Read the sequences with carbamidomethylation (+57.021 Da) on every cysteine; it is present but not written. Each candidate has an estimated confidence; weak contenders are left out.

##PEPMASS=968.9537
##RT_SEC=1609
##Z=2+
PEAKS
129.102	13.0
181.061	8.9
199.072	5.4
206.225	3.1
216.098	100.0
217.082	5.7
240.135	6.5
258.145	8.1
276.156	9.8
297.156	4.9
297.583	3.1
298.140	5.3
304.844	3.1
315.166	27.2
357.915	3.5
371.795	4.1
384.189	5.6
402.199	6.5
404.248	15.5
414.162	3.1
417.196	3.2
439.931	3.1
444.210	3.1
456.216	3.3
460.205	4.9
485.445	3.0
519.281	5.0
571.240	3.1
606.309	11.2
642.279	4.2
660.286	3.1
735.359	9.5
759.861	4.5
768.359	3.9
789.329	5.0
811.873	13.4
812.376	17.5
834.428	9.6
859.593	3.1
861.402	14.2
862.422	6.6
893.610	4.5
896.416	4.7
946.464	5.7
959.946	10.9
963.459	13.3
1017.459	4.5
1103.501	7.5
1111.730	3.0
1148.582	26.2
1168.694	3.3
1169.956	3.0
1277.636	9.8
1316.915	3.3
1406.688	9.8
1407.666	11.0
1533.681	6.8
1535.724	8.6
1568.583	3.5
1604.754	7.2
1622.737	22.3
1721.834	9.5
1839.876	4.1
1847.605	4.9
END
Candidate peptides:
  SQVSEEEGKEVESDKEK 0.99
Modified residues: none
Molecular formula: C78H129N21O36
Matched intensity: 79%
Protein's organism: Homo sapiens
Labelled peaks: 276.16 -> y2 +EK; 404.25 -> y3 +K; 519.28 -> y4 +D; 606.31 -> y5 +S; 735.36 -> y6 +E; 834.43 -> y7 +V; 963.46 -> y8 +E; 1148.58 -> y10 +GK; 1277.64 -> y11 +E; 1406.69 -> y12 +E; 1535.72 -> y13 +E; 768.36 -> y13++; 1622.74 -> y14 +S; 811.87 -> y14++; 1721.83 -> y15 +V; 861.40 -> y15++; 216.10 -> b2 +SQ; 315.17 -> b3 +V; 402.20 -> b4 +S; 660.29 -> b6 +EE; 789.33 -> b7 +E; 1103.50 -> b10 +GKE; 1533.68 -> b14; 129.10 -> y1-H2O; 258.15 -> y2-H2O; 1604.75 -> y14-H2O; 199.07 -> b2-NH3; 297.16 -> b3-H2O; 298.14 -> b3-NH3; 384.19 -> b4-H2O; 642.28 -> b6-H2O; 959.95 -> precursor-H2O++; 217.08 -> internal SE; 444.21 -> internal QVSE; 460.21 -> internal ESDK; 812.38 -> y14++ M+1

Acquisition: This one is from Homo sapiens. Sample details: clinical group: histologically normal; time: adult; material: CD8+ T cells; extract: SDS-PAGE gel protein fractionation; method: gel fractionation, LTQ Orbitrap Elite; fraction: 07. The protease here was trypsin. Fragmentation was carried out by HCD.